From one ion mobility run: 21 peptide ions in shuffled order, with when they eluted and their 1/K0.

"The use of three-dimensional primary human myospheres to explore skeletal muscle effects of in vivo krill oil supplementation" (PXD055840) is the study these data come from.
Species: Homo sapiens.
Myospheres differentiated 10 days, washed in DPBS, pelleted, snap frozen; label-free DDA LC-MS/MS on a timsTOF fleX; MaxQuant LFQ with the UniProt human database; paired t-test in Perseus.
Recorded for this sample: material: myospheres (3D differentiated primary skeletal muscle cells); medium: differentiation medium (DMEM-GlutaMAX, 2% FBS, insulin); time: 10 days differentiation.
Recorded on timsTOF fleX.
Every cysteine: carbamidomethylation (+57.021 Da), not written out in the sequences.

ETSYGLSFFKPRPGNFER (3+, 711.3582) RT 27.7 min; 1/K0 = 0.899
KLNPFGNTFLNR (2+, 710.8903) RT 27.6 min; 1/K0 = 0.968
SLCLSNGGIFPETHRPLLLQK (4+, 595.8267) RT 30.3 min; 1/K0 = 0.866
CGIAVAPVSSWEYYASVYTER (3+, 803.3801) RT 39.9 min; 1/K0 = 0.973
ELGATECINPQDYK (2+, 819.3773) RT 22.1 min; 1/K0 = 1.035
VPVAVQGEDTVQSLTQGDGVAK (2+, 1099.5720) RT 29.0 min; 1/K0 = 1.186
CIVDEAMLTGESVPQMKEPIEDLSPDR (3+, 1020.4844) RT 34.6 min; 1/K0 = 1.016
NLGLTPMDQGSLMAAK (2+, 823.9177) RT 30.7 min; 1/K0 = 1.026
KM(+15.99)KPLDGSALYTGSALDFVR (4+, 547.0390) RT 29.7 min; 1/K0 = 0.860
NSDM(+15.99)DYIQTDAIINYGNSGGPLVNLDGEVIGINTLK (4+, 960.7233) RT 41.7 min; 1/K0 = 1.114
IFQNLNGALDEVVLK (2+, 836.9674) RT 36.4 min; 1/K0 = 1.058
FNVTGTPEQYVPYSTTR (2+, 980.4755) RT 28.7 min; 1/K0 = 1.098
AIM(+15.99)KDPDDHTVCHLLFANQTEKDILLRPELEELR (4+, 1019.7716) RT 32.5 min; 1/K0 = 1.131
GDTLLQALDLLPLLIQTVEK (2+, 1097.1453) RT 42.2 min; 1/K0 = 1.238
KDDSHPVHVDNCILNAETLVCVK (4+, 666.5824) RT 28.2 min; 1/K0 = 0.925
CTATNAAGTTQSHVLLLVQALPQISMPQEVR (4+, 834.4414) RT 40.0 min; 1/K0 = 1.044
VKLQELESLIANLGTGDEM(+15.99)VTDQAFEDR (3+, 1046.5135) RT 41.9 min; 1/K0 = 1.024
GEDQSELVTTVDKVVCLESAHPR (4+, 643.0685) RT 34.2 min; 1/K0 = 0.869
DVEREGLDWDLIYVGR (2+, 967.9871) RT 36.3 min; 1/K0 = 1.122
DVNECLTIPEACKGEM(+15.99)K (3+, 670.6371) RT 20.8 min; 1/K0 = 0.893
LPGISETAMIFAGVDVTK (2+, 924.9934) RT 40.4 min; 1/K0 = 1.107